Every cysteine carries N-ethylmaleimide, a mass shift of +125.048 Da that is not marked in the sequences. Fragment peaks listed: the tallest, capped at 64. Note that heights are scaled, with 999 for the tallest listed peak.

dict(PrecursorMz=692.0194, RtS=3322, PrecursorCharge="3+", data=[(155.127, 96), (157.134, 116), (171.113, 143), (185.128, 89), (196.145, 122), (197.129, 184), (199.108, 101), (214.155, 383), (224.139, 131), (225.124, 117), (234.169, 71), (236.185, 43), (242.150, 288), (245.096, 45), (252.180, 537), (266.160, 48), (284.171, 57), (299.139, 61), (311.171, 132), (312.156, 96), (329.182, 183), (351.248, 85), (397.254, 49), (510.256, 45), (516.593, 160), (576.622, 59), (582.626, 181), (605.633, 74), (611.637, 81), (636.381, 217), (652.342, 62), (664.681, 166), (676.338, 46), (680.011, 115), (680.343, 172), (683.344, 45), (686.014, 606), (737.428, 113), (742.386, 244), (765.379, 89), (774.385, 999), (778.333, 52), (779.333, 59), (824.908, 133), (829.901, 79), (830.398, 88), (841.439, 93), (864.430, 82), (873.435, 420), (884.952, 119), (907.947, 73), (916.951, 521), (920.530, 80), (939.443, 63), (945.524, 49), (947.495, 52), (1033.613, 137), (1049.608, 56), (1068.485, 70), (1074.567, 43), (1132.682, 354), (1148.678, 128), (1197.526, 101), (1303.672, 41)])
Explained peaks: y1 +K[Label:13C(6)15N(2)] = 155.127 | y2 +E = 284.171 | y3 +L = 397.254 | y6 +PAA = 636.381 | y7 +T = 737.428 | y9 +AH = 945.524 | y10 +E = 1074.567 | y12 +TQ = 1303.672 | y12^2 = 652.342 | y14^2 +PM[Oxidation] = 774.385 | y15^2 +T = 824.908 | y16^2 +P = 873.435 | y16^3 = 582.626 | y17^2 +S = 916.951 | y17^3 = 611.637 | b2 +QL = 242.150 | b3 +S = 329.182 | y2-H2O = 266.160 | y14-CH4SO^2 = 742.386 | y14-H2O^2 = 765.379 | y16-CH4SO^2 = 841.439 | y16-H2O^2 = 864.430 | y17-CH4SO^2 = 884.952 | y17-H2O^2 = 907.947 | b2-H2O = 224.139 | b2-NH3 = 225.124 | b3-H2O = 311.171 | b3-NH3 = 312.156 | b5-NH3 = 510.256 | b16-H2O^2 = 830.398 | a2 = 214.155 | parent-H2O^3 = 686.014 | internal AL-CO = 157.134 | internal PT-CO = 171.113 | internal AL = 185.128 | internal PT = 199.108 | internal PM[Oxidation] = 245.096
Ranked matches:
1. QLSPTPM[Oxidation]TQEAHTPAALEK[Label:13C(6)15N(2)] (99%)
Formula: C82[13C]6H144N22[15N]2O31S | Intensity explained: 67% | Backbone bonds with an ion: 12 of 18 | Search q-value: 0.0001 | Precursor neutral mass: 2073.036 Da

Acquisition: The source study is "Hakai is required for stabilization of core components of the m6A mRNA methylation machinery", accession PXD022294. Sampled organism(s): Drosophila melanogaster. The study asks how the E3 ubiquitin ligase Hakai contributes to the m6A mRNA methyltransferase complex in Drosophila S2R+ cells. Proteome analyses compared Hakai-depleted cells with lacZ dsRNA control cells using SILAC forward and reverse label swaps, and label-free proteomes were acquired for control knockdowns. Protein digestion was performed with trypsin. Spectra were acquired by HCD fragmentation; the instrument was Q Exactive Plus.